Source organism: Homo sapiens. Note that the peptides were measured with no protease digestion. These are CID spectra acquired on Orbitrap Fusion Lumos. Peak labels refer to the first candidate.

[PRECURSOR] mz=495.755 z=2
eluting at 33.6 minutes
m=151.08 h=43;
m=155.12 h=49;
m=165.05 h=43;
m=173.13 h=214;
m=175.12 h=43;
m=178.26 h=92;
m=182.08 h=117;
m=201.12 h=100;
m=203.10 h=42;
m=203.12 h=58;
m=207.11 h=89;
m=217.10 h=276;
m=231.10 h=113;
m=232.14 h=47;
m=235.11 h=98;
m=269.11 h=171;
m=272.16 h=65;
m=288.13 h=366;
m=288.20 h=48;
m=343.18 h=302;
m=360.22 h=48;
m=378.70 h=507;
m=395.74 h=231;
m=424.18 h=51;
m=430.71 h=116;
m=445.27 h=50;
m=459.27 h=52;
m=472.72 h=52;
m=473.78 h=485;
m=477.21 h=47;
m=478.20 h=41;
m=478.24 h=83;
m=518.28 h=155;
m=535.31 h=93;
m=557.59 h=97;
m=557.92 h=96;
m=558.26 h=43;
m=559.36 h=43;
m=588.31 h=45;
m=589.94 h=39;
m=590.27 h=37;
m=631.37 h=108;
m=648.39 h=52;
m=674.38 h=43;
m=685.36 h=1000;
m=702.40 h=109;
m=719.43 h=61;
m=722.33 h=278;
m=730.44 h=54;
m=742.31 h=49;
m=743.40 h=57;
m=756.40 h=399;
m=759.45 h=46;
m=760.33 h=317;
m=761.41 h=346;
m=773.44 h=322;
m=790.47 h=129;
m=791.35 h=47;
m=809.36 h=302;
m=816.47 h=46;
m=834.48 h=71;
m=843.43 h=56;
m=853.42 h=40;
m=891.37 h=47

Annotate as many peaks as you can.
- y1, 175.12
- a2, 207.11
- b2-H2O, 217.10
- b2, 235.11
- b3-H2O, 288.13
- y6++, 343.18
- y7++, 378.70
- y4, 459.27
- y5, 588.31
- y6, 685.36
- y7, 756.40
- y8, 843.43

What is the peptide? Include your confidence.
FSAPENAVR
Est. probability: 99%
Alternatives: nothing close
Likely co-fragmented peptide: TVAAIFRGR, 2+, precursor 495.80. Ions: b2 201.12, y2 232.14, b3 272.16, y4 535.31, y5 648.39, y6 719.43, b7 759.45, y7 790.47, b8 816.47